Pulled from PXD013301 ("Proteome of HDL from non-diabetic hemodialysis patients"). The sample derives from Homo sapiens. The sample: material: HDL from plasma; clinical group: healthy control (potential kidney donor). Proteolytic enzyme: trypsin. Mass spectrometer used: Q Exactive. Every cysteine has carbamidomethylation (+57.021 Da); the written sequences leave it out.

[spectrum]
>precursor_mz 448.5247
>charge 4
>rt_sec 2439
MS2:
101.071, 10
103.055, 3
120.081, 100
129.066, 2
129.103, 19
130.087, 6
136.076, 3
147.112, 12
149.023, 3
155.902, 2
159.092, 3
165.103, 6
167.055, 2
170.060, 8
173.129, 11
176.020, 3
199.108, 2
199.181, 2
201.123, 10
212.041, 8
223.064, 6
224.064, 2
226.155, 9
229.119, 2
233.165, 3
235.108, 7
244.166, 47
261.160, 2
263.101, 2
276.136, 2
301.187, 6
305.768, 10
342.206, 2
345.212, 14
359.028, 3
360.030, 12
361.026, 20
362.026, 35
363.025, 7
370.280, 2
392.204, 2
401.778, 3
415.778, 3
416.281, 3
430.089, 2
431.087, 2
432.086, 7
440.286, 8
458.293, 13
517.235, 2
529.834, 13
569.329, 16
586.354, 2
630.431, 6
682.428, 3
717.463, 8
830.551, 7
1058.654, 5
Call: KKLFLSLLDFQITPK
Probability correct: 0.99
PTMs: none
Molecular formula: C87H143N19O21
Calculated monoisotopic mass: 1790.0706 Da
Mass error: -0.5 ppm
Bonds covered: 11 of 14
Protein match: Cholesteryl ester transfer protein (CETP, P11597)
Location: 395-409
Protein's organism: Homo sapiens
Precursor neutral mass: 1790.070 Da
Peak assignments:
101.071	immonium Q
120.081	immonium F
129.103	b2++
130.087	y1-NH3
147.112	y1
173.129	int LS-CO
199.108	int TP
201.123	int LS
226.155	y2-H2O
229.119	int LD
233.165	int LF-CO
235.108	int DF-CO
244.166	y2
261.160	int LF
263.101	int DF
345.212	y3
370.280	b3
415.778	b7++
416.281	b7++ isotope
440.286	y4-H2O
458.293	y4
529.834	b9++
569.329	y5-NH3
586.354	y5
630.431	b5
717.463	b6
830.551	b7
1058.654	b9